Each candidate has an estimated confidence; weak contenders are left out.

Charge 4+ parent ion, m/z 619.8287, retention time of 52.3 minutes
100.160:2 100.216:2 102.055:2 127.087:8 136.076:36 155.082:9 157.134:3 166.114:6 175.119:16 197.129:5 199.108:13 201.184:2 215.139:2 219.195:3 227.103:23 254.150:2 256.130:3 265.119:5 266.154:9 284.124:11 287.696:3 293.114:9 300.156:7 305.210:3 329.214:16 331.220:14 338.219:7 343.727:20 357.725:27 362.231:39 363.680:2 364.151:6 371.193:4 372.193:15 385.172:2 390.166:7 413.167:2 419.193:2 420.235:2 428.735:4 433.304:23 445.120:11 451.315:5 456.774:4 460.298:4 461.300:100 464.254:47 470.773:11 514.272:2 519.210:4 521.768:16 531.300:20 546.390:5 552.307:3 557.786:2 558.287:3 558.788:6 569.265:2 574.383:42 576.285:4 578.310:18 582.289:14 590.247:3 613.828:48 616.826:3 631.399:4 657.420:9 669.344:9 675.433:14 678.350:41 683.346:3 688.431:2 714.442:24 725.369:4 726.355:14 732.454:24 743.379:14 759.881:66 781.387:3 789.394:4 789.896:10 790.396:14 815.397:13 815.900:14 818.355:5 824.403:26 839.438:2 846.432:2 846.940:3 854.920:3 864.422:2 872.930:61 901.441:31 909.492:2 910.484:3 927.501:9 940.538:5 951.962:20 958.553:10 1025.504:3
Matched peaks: 175.12 -> y1, 331.22 -> y2, 166.11 -> y2^2, 531.30 -> y4, 266.15 -> y4^2, 743.38 -> y6, 372.19 -> y6^2, 428.74 -> y7^2, 927.50 -> y8, 464.25 -> y8^2, 521.77 -> y9^2, 578.31 -> y10^2, 613.83 -> y11^2, 678.35 -> y12^2, 759.88 -> y13^2, 824.40 -> y14^2, 872.93 -> y15^2, 582.29 -> y15^3, 901.44 -> y16^2, 951.96 -> y17^2, 362.23 -> b1, 461.30 -> b2, 574.38 -> b3, 675.43 -> b4, 732.45 -> b5, 958.55 -> b7, 514.27 -> y4-17, 725.37 -> y6-18, 726.36 -> y6-17, 363.68 -> y6-17^2, 839.44 -> y7-17, 909.49 -> y8-18, 1025.50 -> y9-17, 669.34 -> y12-18^2, 815.40 -> y14-18^2, 864.42 -> y15-17^2, 657.42 -> b4-18, 714.44 -> b5-18, 940.54 -> b7-18, 433.30 -> a2, 546.39 -> a3, 127.09 -> internal GP-28, 155.08 -> internal GP, 197.13 -> internal LT-18, 199.11 -> internal PE-28, 215.14 -> internal LT, 227.10 -> internal PE, 256.13 -> internal TGP, 265.12 -> internal EY-28, 284.12 -> internal GPE, 293.11 -> internal EY, 300.16 -> internal ALD, 364.15 -> internal YEA, 371.19 -> internal ALDA, 385.17 -> internal TGPE, 390.17 -> internal PEY, 413.17 -> internal PDAE, 519.21 -> internal PEYE, 569.27 -> internal PDAER, 590.25 -> internal PEYEA, 102.06 -> immonium E, 136.08 -> immonium Y, 305.21 -> cleaved tag, 815.90 -> y14-18^2 M+1
Plausible peptides:
  [iTRAQ8plex]-GVLTGPEYEALDALPDAERR | high
Theoretical neutral mass: 2475.2912 Da
Precursor mass error: -2.2 ppm
Share of listed intensity explained: 83%
Bond coverage: 17 of 19

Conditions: Organism: Rattus rattus. Proteolytic enzyme: trypsin. Which instrument and fragmentation? LTQ Orbitrap Velos and HCD.